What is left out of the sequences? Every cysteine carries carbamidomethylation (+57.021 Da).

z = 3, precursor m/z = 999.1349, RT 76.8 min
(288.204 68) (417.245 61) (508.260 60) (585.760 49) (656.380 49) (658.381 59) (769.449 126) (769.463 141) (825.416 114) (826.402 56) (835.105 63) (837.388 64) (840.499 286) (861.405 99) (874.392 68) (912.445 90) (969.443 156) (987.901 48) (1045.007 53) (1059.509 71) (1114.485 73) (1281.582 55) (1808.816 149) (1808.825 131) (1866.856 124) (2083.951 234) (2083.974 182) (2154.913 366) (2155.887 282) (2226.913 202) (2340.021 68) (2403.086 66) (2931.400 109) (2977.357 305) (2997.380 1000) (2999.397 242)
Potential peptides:
  KVELWIAPSSCTDSM(ox)SGAFSSYSAELR, probability 0.90
Mods: oxidation on M15 | Theoretical neutral mass: 2994.3739 Da | Share of listed intensity explained: 38% | Bonds covered: 10 of 26 | Measured neutral mass: 2994.383 Da | Residues the ladder does not order: K1-W5, P8-M15, G17-A18, S21-A24, L26-R27
Identified fragments:
288.204	y2+
417.245	y3+
656.380	b5+
769.463	b6+
825.416	y7+
840.499	b7+
861.405	b15++
912.445	y8+
1059.509	y9+
1281.582	b24-NH3++
1808.816	b16+
2083.951	b19+
2155.887	y20+
2226.913	y21+
2340.021	y22+
2403.086	b22-H2O+

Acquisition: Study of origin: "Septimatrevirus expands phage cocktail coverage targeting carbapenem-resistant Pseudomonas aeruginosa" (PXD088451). The protease used was trypsin. Measurements were performed with timsTOF HT as the instrument.